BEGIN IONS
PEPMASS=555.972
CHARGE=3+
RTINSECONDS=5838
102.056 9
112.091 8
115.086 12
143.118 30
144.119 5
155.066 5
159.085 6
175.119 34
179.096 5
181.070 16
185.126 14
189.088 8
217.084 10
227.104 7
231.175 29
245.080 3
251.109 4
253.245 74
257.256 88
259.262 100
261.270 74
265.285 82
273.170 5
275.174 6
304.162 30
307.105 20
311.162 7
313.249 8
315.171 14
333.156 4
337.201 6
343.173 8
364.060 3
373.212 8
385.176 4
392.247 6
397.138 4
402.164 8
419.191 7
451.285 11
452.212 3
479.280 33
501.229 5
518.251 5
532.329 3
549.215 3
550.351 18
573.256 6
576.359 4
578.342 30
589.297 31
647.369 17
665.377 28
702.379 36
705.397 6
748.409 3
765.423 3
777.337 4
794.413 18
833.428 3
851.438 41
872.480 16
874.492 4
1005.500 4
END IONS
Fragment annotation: 175.119 = y1 +R; 304.162 = y2 +E; 419.191 = y3 +D; 518.251 = y4 +V; 589.297 = y5 +A; 702.379 = y6 +L; 872.480 = y8 +GI; 392.247 = b1 +(+304.21)-S; 479.280 = b2 +S; 578.342 = b3 +V; 665.377 = b4 +S; 794.413 = b5 +E; 851.438 = b6 +G; 402.164 = y3-NH3; 501.229 = y4-NH3; 343.173 = y6-NH3 2+; 647.369 = b4-H2O; 833.428 = b6-H2O; 451.285 = a2; 550.351 = a3; 102.056 = imm(E)
ID: (+304.21)-SSVSEGILAVDER (prob. 99%)
Modified residues: a TMTpro tag on the N-terminus
Formula: C64[13C]7H121N17[15N]2O26
Calculated mass: 1664.8906 Da
Share of listed intensity explained: 36%
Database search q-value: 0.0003
Residues whose order the peaks leave open: none

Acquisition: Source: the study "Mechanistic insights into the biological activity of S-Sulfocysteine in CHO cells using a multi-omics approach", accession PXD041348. Source organism: Cricetulus griseus. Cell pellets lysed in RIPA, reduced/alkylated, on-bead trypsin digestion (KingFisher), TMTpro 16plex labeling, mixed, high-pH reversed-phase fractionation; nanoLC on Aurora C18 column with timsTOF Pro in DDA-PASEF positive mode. Recorded for this sample: run type: fraction series; strain: CHO-K1 GS; material: cells; extract: tryptic peptides, high pH reversed-phase fraction; fraction: fraction 1. enzyme=trypsin. Instrument for these spectra: timsTOF Pro.